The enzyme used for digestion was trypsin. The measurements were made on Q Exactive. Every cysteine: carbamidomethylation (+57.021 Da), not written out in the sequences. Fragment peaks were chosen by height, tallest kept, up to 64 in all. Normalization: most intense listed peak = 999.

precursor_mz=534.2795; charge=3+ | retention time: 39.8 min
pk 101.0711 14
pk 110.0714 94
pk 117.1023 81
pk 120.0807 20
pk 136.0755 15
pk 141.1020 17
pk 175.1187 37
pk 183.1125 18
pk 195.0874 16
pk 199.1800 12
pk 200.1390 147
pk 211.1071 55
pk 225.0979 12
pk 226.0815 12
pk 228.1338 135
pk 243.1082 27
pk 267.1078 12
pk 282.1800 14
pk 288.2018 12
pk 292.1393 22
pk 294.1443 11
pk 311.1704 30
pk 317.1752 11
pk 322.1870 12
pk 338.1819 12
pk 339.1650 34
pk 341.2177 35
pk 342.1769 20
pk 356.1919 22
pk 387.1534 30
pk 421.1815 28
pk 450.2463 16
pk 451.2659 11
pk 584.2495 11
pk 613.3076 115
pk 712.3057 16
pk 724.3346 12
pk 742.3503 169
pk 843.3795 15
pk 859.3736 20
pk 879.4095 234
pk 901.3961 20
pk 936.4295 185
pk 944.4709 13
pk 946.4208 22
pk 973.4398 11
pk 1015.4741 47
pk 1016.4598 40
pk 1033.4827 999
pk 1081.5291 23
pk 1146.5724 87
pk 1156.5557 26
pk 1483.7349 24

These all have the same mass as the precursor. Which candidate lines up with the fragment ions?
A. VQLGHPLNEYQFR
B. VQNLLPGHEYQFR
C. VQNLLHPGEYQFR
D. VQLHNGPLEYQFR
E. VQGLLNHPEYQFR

The peptide is VQNLLPGHEYQFR (B). For the b and y ions, the match counts are 7 for A, 11 for B, 9 for C, 7 for D and 6 for E.

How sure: near certain
What each peak is: y8 (1033.4827); y6 (879.4095); y7 (936.4295); y5 (742.3503); a2 (200.1390); b2 (228.1338); y4 (613.3076); H immonium (110.0714); y9 (1146.5724); b2-NH3 (211.1071); y8-H2O (1015.4741); y8-NH3 (1016.4598); y1 (175.1187); internal-NLL (341.2177); internal-PGHE (421.1815); internal-QN (243.1082); y12-H2O (1483.7349); internal-QNL (356.1919); internal-PGH (292.1393); b3 (342.1769); F immonium (120.0807); internal-PGHEYQ (712.3057); y3 (450.2463); internal-GH (195.0874); Y immonium (136.0755); Q immonium (101.0711); y5-H2O (724.3346); internal-HE (267.1078); y2 (322.1870); internal-PGHEY (584.2495)